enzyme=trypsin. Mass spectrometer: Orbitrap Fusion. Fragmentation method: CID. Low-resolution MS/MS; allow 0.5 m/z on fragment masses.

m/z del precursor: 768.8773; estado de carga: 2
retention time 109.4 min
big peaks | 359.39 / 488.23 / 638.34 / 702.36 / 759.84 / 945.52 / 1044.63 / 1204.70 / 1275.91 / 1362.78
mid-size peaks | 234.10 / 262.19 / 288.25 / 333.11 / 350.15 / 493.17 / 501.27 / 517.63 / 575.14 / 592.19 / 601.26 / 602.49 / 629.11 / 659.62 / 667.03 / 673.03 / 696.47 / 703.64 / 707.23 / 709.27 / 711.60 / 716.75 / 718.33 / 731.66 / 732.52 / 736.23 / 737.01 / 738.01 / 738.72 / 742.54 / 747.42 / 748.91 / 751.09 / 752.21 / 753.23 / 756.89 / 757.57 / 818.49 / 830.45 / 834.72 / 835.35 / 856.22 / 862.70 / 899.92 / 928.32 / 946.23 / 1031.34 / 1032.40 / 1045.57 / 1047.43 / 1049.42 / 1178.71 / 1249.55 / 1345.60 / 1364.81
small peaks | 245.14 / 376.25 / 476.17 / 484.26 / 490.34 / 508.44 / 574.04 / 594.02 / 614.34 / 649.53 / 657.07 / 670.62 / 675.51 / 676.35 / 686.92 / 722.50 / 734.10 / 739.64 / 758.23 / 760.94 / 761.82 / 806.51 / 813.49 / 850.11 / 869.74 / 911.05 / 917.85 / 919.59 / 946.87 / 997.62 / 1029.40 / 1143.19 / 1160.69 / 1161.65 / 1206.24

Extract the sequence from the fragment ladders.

Converting the precursor at m/z 768.8773 (2+) to neutral mass gives 1535.740 Da.

y series read C-terminus first; origin at water plus a proton (19.018):
y2 288.25: +269.23 = possibly L/I + R
y3 359.39: +71.14 = A
y4 488.23: +128.84 = E
y5 601.26: +113.03 = L/I
y6 702.36: +101.10 = T
y7 830.45: +128.09 = Q
y8 945.52: +115.07 = D
y9 1044.63: +99.11 = V
y10 1204.70: +160.07 = C(+57.02)
y11 1275.91: +71.21 = A
Subtract the last y ion from the whole peptide (MH+): 260.84 = possibly C(+57.02) + T, or F + N, or M(+15.99) + N

In the b series, reading runs from the N-terminus and begins at a proton (1.007):
b2 262.19: +261.18 = possibly C(+57.02) + T, or F + N, or M(+15.99) + N
b3 333.11: +70.92 = A
b4 493.17: +160.06 = C(+57.02)
b5 592.19: +99.02 = V
b6 707.23: +115.04 = D
b7 835.35: +128.12 = Q
b9 1049.42: +214.07 = possibly D + V, or L/I + T
b10 1178.71: +129.29 = E
b11 1249.55: +70.84 = A
b12 1362.78: +113.23 = L/I
Remainder from the last b ion to MH+ minus water: 155.96 = R

Putting the steps together: <261.18>AC(cam)VDQTLEALR. This is not a full sequence. Leu and Ile weigh the same, so both are written L.

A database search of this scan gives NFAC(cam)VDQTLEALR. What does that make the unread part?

The gap of 261.18 is NF, calculated 261.111.
Its calculated mass is 1535.740 Da, and the precursor gives 1535.740.

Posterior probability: 0.99
Peak identities:
1204.70 → y_10
759.84 → precursor-H2O++
945.52 → y_8
1275.91 → y_11
1044.63 → y_9
488.23 → y_4
702.36 → y_6
359.39 → y_3
1362.78 → b_12
638.34 → y_11++
262.19 → b_2
830.45 → y_7
333.11 → b_3
1178.71 → b_10
592.19 → b_5
601.26 → y_5
493.17 → b_4
707.23 → b_6
1049.42 → b_9
288.25 → y_2
234.10 → a_2
1045.57 → y_9 iso1
1032.40 → b_9-NH3
1249.55 → b_11
1345.60 → b_12-NH3
575.14 → b_5-NH3
835.35 → b_7
1031.34 → b_9-H2O
476.17 → b_4-NH3
245.14 → b_2-NH3
1160.69 → b_10-H2O
813.49 → y_7-NH3